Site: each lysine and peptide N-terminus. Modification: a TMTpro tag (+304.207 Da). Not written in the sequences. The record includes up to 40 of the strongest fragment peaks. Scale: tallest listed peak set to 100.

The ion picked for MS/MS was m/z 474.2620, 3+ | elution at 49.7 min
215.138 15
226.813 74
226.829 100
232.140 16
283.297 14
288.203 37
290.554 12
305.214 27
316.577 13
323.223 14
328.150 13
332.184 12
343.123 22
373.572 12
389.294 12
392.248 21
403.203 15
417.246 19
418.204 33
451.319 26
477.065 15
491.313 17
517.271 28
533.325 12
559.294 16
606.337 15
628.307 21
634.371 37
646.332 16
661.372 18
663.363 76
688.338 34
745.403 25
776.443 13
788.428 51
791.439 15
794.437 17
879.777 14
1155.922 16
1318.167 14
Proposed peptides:
#1 SVDGIQVGEGR (prob. 99%)
Modifications: only the fixed ones; Chemical formula: C53[13C]7H102N16[15N]2O21; Calculated mass: 1419.7642 Da; Error: -0.1 ppm; Matched intensity: 27%; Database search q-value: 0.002; Order not fixed by the main ion series: G8-E9, G10-R11
Assignments:
- 232.140: y2
- 305.214: intact tag
- 392.248: b1
- 418.204: y4
- 491.313: b2
- 517.271: y5
- 606.337: b3
- 628.307: y6-NH3
- 663.363: b4
- 776.443: b5

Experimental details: Proteolysis: trypsin. What were the spectra measured on? Orbitrap Fusion Lumos.